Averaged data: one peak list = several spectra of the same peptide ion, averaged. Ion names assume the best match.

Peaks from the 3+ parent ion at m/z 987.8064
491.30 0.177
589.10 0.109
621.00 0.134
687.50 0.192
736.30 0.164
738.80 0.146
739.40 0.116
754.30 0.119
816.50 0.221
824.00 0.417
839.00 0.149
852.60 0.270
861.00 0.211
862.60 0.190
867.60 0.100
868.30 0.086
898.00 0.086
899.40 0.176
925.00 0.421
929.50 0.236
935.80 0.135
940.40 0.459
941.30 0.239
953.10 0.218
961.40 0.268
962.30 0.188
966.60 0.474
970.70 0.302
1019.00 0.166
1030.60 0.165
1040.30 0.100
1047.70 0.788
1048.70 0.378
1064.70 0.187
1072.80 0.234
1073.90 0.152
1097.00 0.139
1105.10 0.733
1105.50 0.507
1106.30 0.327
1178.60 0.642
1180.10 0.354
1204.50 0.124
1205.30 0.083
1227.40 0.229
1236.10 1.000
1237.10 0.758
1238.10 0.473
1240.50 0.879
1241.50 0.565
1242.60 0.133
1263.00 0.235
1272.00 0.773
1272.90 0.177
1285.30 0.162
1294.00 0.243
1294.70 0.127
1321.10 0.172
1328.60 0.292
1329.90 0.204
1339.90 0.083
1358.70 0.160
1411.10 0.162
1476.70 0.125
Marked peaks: y22++ at 1236.10; y11+ at 1240.50; y19++ at 1047.70; y23++ at 1272.00; y20++ at 1105.10; y21++ at 1178.60; y11+ M+1 at 1241.50; b18++ at 966.60; y25+++ at 940.40; b9+ at 925.00; y15++ at 824.00; y24++ at 1328.60; y17++ at 961.40; b24++ at 1294.00; y8+ at 929.50; y7+ at 816.50; y18++ at 1019.00; y9+ at 1030.60; b25++ at 1358.70; y13++ at 738.80; y11++ at 621.00; y13+ at 1476.70; b6-NH3+ at 589.10; b10+ at 1040.30; b8+ at 868.30
Best hit: AAYNADFDGDQM[Oxidation]AVHVPLTLEAQLEAR
Confidence: secure
Elemental formula: C128H197N35O44S | Cleavages seen: 17 of 26

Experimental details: Sample origin: Escherichia coli. Spectra were acquired by CID fragmentation. Fragment m/z values are accurate only to about 0.5.